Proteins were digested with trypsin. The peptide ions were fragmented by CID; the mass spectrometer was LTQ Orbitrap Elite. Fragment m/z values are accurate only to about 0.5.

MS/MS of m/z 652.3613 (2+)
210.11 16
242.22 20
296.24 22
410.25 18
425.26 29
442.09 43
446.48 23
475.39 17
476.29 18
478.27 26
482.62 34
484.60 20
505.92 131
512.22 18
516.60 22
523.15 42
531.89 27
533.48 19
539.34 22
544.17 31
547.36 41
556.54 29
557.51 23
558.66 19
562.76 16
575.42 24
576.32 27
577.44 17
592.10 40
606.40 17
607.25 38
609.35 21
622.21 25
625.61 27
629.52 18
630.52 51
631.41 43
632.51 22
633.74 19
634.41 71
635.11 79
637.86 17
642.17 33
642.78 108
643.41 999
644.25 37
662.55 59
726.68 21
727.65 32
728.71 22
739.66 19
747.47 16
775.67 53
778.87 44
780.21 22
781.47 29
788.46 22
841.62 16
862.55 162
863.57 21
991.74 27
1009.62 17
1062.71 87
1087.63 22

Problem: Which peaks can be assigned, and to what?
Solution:
m/z 446.48: y4
m/z 547.36: y5
m/z 662.55: y6
m/z 775.67: y7
m/z 862.55: y8
m/z 991.74: y9
m/z 1062.71: y10
m/z 531.89: y10^2+
m/z 296.24: b3-NH3
m/z 425.26: b4-NH3
m/z 643.41: prec-H2O^2+
m/z 863.57: y8 isotope

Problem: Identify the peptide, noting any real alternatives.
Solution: QIAESLDTSVIK, probability 99%

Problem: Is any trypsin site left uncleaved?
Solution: Missed cleavages: none.

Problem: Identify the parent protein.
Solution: DUF302 domain-containing protein (BAE27_09460, A0A1E7YLV3), residues 139 to 150 (shared; other genes: 1).